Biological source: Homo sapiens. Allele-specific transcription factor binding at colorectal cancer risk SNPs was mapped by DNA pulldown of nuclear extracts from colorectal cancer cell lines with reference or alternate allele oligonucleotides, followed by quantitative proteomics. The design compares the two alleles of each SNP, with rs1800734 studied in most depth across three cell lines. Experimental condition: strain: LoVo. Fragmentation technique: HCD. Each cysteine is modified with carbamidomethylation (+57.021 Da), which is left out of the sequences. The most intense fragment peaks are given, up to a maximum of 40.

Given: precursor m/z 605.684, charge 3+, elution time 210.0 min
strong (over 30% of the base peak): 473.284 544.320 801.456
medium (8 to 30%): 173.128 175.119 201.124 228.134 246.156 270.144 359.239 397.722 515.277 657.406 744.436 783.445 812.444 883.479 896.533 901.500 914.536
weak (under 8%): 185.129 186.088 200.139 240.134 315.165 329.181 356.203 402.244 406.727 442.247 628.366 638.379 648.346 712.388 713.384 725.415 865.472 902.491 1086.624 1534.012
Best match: ISSINLTTALGSLANIAR [0.99]
Calculated monoisotopic mass: 1814.0262 Da; Matched intensity: 89%; Cleavages seen: 13 of 17; Protein match: Symplekin (SYMPK, Q92797); Protein positions: 248-265; Organism: Homo sapiens; Observed mass: 1814.030 Da
Assigned peaks:
| m/z | ion |
|---|---|
| 801.456 | y8 |
| 544.320 | y5 |
| 473.284 | y4 |
| 744.436 | y7 |
| 657.406 | y6 |
| 914.536 | y9 |
| 201.124 | b2 |
| 173.128 | a2 |
| 246.156 | y2 |
| 783.445 | y8-H2O |
| 270.144 | b3-H2O |
| 812.444 | b8-H2O |
| 175.119 | y1 |
| 228.134 | internal IN |
| 901.500 | b9 |
| 515.277 | b5 |
| 883.479 | b9-H2O |
| 896.533 | y9-H2O |
| 359.239 | y3 |
| 1086.624 | y11 |
| 628.366 | b6 |
| 185.129 | internal AL |
| 186.088 | internal AN |
| 200.139 | internal IN-CO |
| 329.181 | internal NLT |
| 712.388 | b7-NH3 |
| 315.165 | internal SIN |